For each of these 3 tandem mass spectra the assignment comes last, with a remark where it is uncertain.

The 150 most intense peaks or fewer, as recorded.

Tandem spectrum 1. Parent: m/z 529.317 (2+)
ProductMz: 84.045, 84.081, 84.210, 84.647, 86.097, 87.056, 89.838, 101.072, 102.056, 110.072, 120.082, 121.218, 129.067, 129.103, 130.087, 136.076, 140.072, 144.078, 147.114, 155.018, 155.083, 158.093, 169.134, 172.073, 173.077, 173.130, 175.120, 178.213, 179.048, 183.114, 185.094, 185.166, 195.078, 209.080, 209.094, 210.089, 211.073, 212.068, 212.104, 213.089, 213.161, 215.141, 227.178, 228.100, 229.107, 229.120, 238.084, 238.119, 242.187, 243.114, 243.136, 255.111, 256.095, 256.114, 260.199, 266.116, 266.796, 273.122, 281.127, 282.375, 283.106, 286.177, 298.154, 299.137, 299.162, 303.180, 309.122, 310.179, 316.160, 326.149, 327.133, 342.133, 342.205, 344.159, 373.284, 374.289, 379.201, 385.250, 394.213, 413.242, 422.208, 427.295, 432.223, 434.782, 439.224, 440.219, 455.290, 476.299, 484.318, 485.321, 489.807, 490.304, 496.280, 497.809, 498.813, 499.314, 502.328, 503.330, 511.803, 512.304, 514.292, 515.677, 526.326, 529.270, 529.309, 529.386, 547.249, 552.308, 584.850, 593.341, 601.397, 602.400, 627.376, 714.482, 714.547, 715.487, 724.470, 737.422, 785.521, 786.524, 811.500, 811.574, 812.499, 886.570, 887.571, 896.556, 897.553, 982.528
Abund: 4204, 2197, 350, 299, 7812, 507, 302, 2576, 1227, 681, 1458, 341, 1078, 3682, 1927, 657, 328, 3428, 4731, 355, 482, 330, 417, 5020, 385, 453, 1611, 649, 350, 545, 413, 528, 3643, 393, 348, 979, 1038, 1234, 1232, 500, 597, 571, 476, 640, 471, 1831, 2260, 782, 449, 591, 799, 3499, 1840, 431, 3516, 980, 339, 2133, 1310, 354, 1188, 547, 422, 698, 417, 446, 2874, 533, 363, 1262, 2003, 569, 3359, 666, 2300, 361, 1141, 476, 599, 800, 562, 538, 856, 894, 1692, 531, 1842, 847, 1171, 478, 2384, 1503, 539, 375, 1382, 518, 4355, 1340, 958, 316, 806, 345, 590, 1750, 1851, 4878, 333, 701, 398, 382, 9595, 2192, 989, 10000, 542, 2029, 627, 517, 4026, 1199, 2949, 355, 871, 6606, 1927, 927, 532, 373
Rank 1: (ac)-EKQKEILK [99%]
Matched intensity: 23%
What each peak is: 147.11: y1 | 260.20: y2 | 373.28: y3 | 502.33: y4 | 129.10: y1-H2O | 130.09: y1-NH3 | 242.19: y2-H2O | 484.32: y4-H2O | 84.05: imm(E-H2O) | 84.08: imm(K-NH3) | 86.10: imm(L/I) | 101.07: imm(Q) | 102.06: imm(E) | 374.29: y3 M+1 | 485.32: y4-H2O M+1 | 503.33: y4 M+1

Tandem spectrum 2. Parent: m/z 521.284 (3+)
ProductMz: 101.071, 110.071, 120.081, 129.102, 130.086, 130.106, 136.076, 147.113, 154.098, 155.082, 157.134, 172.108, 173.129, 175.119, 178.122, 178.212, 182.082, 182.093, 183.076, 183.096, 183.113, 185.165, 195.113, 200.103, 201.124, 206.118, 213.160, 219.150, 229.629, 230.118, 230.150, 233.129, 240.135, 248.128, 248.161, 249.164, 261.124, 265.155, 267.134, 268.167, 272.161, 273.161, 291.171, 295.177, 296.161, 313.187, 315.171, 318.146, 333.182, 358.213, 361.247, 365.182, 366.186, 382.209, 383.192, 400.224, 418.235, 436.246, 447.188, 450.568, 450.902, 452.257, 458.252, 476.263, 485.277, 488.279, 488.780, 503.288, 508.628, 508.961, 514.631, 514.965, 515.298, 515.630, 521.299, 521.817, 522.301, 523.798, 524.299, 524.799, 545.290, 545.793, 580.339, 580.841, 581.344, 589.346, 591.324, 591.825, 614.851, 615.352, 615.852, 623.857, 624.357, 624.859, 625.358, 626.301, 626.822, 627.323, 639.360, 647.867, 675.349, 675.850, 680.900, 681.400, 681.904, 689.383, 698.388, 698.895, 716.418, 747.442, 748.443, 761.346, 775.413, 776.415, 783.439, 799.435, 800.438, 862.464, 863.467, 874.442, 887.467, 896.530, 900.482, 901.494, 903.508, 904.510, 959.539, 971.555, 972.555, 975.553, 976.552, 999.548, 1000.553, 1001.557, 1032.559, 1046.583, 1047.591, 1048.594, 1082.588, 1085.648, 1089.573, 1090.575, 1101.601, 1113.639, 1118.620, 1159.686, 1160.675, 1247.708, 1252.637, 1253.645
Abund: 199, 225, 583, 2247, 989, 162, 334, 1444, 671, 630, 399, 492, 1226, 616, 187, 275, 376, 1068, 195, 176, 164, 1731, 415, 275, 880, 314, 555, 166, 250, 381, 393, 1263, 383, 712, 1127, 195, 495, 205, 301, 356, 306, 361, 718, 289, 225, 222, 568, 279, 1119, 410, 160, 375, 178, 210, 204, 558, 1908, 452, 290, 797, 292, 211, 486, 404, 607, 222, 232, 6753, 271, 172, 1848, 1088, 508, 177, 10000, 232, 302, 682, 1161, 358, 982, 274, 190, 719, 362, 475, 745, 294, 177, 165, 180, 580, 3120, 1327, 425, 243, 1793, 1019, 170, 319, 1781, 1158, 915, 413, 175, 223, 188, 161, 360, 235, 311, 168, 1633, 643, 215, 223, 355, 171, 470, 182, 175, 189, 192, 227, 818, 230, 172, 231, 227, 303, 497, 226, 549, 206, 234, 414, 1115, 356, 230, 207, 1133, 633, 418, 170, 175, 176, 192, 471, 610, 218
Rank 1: VLPYGEKGELW(ox)VR [99%]
Matched intensity: 22%
What each peak is: 175.12: y1 | 476.26: y3 | 589.35: y4 | 295.18: y4^2 | 775.41: y6 | 903.51: y7 | 452.26: y7^2 | 1032.56: y8 | 1089.57: y9 | 545.29: y9^2 | 1252.64: y10 | 626.82: y10^2 | 675.35: y11^2 | 450.57: y11^3 | 213.16: b2 | 458.25: y3-H2O | 185.17: a2 | 315.17: internal GEK | 318.15: internal PYG | 447.19: internal PYGE | 136.08: imm(Y) | 450.90: y11^3 M+1 | 545.79: y9^2 M+1 | 627.32: y10^2 M+1 | 675.85: y11^2 M+1 | 776.42: y6 M+1 | 904.51: y7 M+1 | 1090.58: y9 M+1 | 1253.65: y10 M+1

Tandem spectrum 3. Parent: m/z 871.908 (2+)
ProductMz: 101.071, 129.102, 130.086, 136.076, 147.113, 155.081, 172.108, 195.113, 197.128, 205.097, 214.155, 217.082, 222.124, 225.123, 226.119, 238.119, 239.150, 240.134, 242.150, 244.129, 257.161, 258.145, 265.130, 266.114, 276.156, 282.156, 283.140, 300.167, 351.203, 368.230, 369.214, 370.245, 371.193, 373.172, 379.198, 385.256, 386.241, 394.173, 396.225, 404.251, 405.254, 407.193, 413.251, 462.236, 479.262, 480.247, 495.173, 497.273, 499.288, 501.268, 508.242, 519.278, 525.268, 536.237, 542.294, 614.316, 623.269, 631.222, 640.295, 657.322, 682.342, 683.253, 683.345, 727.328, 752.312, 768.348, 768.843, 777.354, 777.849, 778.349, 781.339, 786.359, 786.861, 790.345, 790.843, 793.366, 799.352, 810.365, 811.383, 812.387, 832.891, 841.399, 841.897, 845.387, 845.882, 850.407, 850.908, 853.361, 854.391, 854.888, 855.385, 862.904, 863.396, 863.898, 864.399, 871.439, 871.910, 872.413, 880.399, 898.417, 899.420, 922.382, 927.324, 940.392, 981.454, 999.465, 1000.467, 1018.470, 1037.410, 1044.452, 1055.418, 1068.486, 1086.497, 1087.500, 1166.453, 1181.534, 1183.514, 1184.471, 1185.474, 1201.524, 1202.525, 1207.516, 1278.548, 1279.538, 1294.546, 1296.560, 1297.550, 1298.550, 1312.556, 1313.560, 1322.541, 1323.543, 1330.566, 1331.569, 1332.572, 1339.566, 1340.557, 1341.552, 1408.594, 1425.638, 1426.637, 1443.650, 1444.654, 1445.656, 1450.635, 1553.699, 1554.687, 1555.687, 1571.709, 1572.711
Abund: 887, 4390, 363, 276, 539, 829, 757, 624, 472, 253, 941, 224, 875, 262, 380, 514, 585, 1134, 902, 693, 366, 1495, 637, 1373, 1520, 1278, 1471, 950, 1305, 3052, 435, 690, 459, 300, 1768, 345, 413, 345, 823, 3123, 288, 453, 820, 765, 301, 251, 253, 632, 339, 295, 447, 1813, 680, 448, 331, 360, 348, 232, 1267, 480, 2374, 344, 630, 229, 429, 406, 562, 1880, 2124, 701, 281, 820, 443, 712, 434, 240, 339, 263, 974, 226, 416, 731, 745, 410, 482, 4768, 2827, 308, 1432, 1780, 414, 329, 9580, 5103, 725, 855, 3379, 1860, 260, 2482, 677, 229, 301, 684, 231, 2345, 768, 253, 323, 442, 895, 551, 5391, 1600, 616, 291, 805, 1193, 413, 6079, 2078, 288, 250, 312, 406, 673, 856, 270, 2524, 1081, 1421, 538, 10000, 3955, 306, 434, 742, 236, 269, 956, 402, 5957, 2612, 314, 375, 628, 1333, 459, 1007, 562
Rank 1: no reliable match

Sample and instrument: Source organism: Borreliella burgdorferi. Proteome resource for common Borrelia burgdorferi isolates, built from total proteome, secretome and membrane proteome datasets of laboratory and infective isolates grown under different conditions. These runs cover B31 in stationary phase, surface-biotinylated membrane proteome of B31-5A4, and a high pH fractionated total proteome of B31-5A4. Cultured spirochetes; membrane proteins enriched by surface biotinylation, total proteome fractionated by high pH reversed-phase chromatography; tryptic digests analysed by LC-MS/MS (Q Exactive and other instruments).